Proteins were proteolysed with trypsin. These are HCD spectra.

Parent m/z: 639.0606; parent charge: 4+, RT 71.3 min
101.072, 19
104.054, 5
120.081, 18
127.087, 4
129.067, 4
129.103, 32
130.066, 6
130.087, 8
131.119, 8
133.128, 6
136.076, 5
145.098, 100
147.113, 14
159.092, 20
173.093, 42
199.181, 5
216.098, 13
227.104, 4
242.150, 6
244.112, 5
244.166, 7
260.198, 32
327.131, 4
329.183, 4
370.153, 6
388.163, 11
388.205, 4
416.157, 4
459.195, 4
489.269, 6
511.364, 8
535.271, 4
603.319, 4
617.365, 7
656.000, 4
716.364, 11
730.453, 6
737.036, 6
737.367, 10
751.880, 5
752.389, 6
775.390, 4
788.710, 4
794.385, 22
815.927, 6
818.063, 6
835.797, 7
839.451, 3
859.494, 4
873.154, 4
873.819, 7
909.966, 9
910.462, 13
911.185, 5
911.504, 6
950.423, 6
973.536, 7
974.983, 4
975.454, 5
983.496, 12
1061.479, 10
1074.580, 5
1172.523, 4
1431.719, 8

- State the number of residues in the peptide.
  23 residues.

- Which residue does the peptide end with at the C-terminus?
  Lysine (K).

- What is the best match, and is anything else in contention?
  TAGDGWFGMKAPEMTNELKNDLK
How sure: very high, 99%
Close rivals: none in contention

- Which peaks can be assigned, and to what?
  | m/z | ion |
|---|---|
| 145.098 | a2 |
| 173.093 | b2 |
| 129.103 | y1-18 |
| 260.198 | y2 |
| 794.385 | y21^3 |
| 159.092 | imm. W |
| 101.072 | internal AG-28 |
| 120.081 | imm. F |
| 147.113 | y1 |
| 910.462 | y16^2 M+1 |
| 216.098 | internal TN |
| 983.496 | y17^2 |
| 716.364 | y12^2 |
| 737.367 | y19^3 M+1 |
| 909.966 | y16^2 |
| 1431.719 | y12 |
| 130.087 | y1-17 |
| 973.536 | y8 |
| 617.365 | y5 |
| 752.389 | y13^2 M+1 |
| 730.453 | y6 |
| 489.269 | y4 |
| 818.063 | y22^3 |
| 737.036 | y19^3 |
| 815.927 | y14^2 |
| 751.880 | y13^2 |
| 1074.580 | y9 |
| 104.054 | imm. M |
| 416.157 | internal GDGW |
| 227.104 | internal PE |
| 603.319 | y10^2 |
| 129.067 | internal AG |
| 656.000 | y17^3 |
| 388.205 | internal GMKA |
| 459.195 | internal PEMT |
| 327.131 | b4-18 |
| 974.983 | y17-17^2 |
| 859.494 | y7 |

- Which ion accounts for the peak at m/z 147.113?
  The ion at m/z 147.113 is y1, corresponding to the last residue (K), charge 1+.

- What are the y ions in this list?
  y1, y2, y4, y5, y6, y7, y8, y9, y10, y12, y13, y14, y16, y17, y19, y21 and y22.

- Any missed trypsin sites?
  2 missed, following K10 and K19.

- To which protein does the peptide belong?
  Deoxynucleotidyltransferase terminal-interacting protein 2 (DNTTIP2, Q5QJE6), residues 640 to 662.